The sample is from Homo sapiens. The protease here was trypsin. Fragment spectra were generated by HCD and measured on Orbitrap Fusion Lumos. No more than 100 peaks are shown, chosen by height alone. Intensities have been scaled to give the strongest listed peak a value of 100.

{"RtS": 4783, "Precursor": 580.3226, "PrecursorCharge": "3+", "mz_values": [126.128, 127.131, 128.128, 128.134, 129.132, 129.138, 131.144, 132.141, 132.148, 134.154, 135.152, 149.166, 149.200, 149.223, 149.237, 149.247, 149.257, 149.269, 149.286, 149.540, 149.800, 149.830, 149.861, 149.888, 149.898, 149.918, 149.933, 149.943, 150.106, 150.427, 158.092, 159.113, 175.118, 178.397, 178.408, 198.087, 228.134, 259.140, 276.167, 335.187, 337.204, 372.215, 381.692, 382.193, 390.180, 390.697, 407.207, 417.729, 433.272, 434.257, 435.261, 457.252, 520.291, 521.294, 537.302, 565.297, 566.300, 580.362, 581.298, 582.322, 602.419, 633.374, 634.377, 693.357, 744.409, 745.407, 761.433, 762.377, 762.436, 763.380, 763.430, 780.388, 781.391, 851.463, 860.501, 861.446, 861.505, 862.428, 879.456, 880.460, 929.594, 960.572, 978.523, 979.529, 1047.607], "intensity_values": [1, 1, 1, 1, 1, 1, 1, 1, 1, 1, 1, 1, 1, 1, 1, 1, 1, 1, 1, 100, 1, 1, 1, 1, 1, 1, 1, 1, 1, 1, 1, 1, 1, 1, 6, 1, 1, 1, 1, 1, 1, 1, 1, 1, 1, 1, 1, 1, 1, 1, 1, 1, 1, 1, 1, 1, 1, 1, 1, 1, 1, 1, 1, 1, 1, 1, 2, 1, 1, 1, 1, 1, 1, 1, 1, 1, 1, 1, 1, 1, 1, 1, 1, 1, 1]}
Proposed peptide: (tmtpro)-EMQSVVQLIMTR (confidence 0.90)
Modified residues: a TMTpro tag on the N-terminus
Precursor error: +1.0 ppm
Intensity explained: 16%
From protein: ESF1 homolog (ESF1, Q9H501)
Location: 209-220
Organism: Homo sapiens
Interpreted peaks:
y6	761.433
b4-H2O	762.377
b4	780.388
y7	860.501
b1	434.257
b2	565.297
y4	520.291
y5	633.374
y6 13C	762.436
b3	693.357
b5	879.456
y3	407.207
b4-H2O 13C	763.380
y1	175.118
y5 13C	634.377
y7 13C	861.505
b4 13C	781.391
b6	978.523
tag reporter	129.132
y3-NH3	390.180
b1 13C	435.261
y4 13C	521.294
b2 13C	566.300
y6-NH3	744.409
tag reporter	135.152
y2-NH3	259.140
tag reporter	129.138
b5 13C	880.460
y2	276.167
b5-H2O	861.446
tag reporter	126.128
tag reporter	127.131
y6-NH3 13C	745.407
tag reporter	131.144
a2	537.302
a5	851.463
y1-NH3	158.092
tag reporter	128.128
tag reporter	134.154
tag reporter	132.148
b5-NH3	862.428
y6-H2O++	372.215
tag reporter	132.141
tag reporter	128.134
b6 13C	979.529